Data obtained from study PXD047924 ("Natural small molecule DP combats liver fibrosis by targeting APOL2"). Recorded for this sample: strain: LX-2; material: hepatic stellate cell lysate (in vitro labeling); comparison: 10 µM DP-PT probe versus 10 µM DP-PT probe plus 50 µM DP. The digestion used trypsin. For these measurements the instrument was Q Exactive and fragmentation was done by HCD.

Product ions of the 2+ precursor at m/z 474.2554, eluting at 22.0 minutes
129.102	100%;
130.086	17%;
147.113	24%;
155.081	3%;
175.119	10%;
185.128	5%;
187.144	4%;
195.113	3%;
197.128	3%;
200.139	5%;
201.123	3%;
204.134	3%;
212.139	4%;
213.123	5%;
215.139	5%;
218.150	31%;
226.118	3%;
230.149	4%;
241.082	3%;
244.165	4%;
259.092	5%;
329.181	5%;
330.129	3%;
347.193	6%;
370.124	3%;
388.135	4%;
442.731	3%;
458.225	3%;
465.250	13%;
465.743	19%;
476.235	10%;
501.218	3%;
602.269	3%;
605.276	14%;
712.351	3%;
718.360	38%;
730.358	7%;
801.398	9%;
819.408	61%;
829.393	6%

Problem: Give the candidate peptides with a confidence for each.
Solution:
1. KTLEEEAK (0.99)

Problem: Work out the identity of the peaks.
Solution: y1-H2O 129.10, y1-NH3 130.09, y1 147.11, internal TL-CO 187.14, internal TL-H2O 197.13, y2-H2O 200.14, y2-NH3 201.12, b2-H2O 212.14, b2-NH3 213.12, internal TL 215.14, y2 218.15, b2 230.15, internal EE-H2O 241.08, internal EE 259.09, y3-H2O 329.18, internal EEA 330.13, y3 347.19, internal EEE-H2O 370.12, internal EEE 388.14, y4-H2O 458.23, prec-H2O(2+) 465.25, prec-NH3(2+) 465.74, y4 476.24, internal LEEE 501.22, y5 605.28, b6-H2O 712.35, y6 718.36, b6 730.36, b7 801.40, y7 819.41

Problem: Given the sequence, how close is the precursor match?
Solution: From the calculated m/z, 474.2558, an error of -0.9 ppm follows.

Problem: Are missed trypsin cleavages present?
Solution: Total missed: 1 (after K1).